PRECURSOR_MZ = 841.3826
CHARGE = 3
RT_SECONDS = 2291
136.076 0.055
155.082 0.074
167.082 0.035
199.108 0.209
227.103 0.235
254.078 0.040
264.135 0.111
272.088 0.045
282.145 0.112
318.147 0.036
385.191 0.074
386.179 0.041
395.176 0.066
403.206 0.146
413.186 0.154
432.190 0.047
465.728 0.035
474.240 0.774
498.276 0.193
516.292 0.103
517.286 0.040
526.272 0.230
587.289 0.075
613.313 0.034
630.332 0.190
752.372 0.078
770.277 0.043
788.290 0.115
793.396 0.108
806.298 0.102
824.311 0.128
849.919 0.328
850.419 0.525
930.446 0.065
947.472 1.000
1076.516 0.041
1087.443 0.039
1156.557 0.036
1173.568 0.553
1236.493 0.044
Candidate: DSSASTM(+15.99)GAPPSMLPEPGYNINNR 0.90
Molecular formula: C104H164N30O39S2
Explained intensity: 92%
Backbone bonds with an ion: 10 of 23
Protein's organism: Homo sapiens
Order taken from the database: D1-A9, P10-M13, N22-R24
Assigned peaks:
y3: 403.206
y4: 516.292
y5: 630.332
y6: 793.396
y7: 850.419
y8: 947.472
y8++: 474.240
y9: 1076.516
y10: 1173.568
y10++: 587.289
y15++: 849.919
b9: 824.311
b13: 1236.493
y3-NH3: 386.179
y4-H2O: 498.276
y5-NH3: 613.313
y8-NH3: 930.446
y8-NH3++: 465.728
b3-H2O: 272.088
b9-H2O: 806.298
b12-H2O: 1087.443
internal-PG: 155.082
internal-PE-CO: 199.108
internal-PE: 227.103
internal-PPS-H2O: 264.135
internal-PPS: 282.145
internal-PGY: 318.147
internal-PPSM: 413.186
internal-PGYN: 432.190
internal-PPSML: 526.272
Y immonium: 136.076

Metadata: The biological material was derived from Homo sapiens. enzyme=trypsin. The technique used to fragment the peptides was HCD.